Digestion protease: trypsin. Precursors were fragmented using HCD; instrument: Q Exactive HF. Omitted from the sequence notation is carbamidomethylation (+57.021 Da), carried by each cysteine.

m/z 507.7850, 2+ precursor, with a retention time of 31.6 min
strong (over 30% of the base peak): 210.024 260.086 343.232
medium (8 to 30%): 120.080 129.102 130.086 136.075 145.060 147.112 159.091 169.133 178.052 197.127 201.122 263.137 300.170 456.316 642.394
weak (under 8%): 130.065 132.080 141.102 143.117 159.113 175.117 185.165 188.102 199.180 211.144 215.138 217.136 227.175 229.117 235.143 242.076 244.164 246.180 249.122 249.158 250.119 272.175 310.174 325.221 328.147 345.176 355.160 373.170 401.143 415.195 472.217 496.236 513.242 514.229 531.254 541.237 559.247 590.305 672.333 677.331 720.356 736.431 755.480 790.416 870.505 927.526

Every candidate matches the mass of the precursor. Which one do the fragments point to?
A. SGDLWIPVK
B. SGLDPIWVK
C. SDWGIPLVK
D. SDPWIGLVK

A
b and y ions that find a matching peak: 13 for A, 7 for B, 5 for C and 3 for D.

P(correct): 0.99
Peak labels:
m/z 129.102: y1-H2O
m/z 130.086: y1-NH3
m/z 145.060: b2
m/z 147.112: y1
m/z 159.091: imm W
m/z 169.133: internal PV-CO
m/z 197.127: internal PV
m/z 201.122: internal DL-CO
m/z 211.144: internal IP
m/z 229.117: internal DL
m/z 242.076: b3-H2O
m/z 246.180: y2
m/z 260.086: b3
m/z 272.175: internal LW-CO
m/z 300.170: internal LW
m/z 325.221: y3-H2O
m/z 343.232: y3
m/z 345.176: a4
m/z 355.160: b4-H2O
m/z 373.170: b4
m/z 415.195: internal DLW
m/z 456.316: y4
m/z 472.217: internal GDLW
m/z 531.254: a5
m/z 541.237: b5-H2O
m/z 559.247: b5
m/z 642.394: y5
m/z 672.333: b6
m/z 755.480: y6
m/z 870.505: y7
m/z 927.526: y8